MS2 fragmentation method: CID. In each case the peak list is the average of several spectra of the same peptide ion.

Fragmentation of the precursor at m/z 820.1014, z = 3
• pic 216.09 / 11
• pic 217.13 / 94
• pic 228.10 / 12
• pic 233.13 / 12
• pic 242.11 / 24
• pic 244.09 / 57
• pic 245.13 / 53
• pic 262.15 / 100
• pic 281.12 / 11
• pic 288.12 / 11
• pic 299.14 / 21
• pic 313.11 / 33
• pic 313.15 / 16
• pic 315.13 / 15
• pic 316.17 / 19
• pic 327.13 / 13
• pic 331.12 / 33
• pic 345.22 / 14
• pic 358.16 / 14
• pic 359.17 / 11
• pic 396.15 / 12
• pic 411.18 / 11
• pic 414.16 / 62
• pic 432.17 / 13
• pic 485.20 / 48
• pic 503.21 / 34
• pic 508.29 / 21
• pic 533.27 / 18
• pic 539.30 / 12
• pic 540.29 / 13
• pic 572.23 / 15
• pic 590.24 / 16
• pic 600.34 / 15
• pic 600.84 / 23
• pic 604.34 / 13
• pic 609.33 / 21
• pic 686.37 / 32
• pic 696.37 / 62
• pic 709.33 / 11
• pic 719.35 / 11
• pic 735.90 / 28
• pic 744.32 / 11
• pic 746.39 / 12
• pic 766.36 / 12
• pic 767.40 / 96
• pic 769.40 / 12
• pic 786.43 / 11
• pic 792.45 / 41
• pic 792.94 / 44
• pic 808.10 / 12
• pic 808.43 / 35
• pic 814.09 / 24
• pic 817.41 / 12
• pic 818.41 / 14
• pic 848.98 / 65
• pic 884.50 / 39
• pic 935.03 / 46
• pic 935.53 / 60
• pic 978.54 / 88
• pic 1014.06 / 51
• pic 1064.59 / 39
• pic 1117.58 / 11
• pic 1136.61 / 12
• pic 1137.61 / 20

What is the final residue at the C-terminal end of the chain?
Arginine [R].

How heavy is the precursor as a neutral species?
Evaluating 3 × (m/z − 1.00728) gives 2457.282 Da.

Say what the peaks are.
a3	216.09
b3	244.09
y2	262.15
b4-H2O	313.11
b4	331.12
y3-H2O	359.17
b5-H2O	414.16
b5	432.17
b6-H2O	485.20
b6	503.21
y5	533.27
b7-H2O	572.23
b7	590.24
y11^2	600.34
y13^2	686.37
y14^2	735.90
b9-H2O	744.32
y15^2	792.45
y15^2 iso1	792.94
prec-H2O^3	814.09
y8	817.41
y16^2	848.98
y17^2	884.50
y18^2	935.03
y18^2 iso1	935.53
y19^2	978.54
y20^2	1014.06
y21^2	1064.59
y23^2	1136.61

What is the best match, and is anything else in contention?
DAGSTASTAIIVGDRLLVANVGDSR (99%)